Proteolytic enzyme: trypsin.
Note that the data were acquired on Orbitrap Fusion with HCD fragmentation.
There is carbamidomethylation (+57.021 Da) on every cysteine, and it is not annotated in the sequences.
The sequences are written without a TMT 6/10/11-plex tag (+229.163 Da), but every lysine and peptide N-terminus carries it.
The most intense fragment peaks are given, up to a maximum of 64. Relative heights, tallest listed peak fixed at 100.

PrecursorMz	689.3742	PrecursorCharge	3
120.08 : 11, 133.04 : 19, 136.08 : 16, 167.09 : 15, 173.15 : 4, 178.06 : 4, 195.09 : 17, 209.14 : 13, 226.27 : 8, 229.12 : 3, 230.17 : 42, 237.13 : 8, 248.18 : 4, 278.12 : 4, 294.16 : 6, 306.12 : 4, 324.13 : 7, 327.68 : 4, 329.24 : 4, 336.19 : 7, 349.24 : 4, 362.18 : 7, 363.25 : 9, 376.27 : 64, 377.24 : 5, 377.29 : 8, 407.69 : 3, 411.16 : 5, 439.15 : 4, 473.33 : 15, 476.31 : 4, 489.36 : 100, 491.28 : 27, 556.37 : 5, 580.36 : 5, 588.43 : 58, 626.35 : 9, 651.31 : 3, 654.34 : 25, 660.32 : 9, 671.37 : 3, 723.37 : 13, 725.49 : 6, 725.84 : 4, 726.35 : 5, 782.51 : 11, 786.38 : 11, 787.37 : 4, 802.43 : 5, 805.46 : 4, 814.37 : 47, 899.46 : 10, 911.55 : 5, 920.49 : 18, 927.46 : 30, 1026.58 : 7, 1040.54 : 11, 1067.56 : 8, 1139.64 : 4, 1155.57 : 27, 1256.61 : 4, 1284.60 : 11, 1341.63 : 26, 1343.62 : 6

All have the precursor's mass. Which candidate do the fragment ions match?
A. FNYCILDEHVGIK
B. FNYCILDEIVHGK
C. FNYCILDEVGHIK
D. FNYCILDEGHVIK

Select D (FNYCILDEGHVIK).

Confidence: 99%
What each peak is:
376.27,y1
489.36,y2
588.43,y3
725.49,y4
363.25,y4^2
782.51,y5
911.55,y6
1026.58,y7
377.24,b1
491.28,b2
654.34,b3
814.37,b4
927.46,b5
1040.54,b6
1155.57,b7
1284.60,b8
1341.63,b9
349.24,a1
626.35,a3
786.38,a4
899.46,a5
1256.61,a8
167.09,internal GH-28
195.09,internal GH
209.14,internal HV-28
229.12,internal LD
237.13,internal HV
294.16,internal GHV
439.15,internal DEGH
120.08,imm. F
133.04,imm. C(cam)
136.08,imm. Y
230.17,intact tag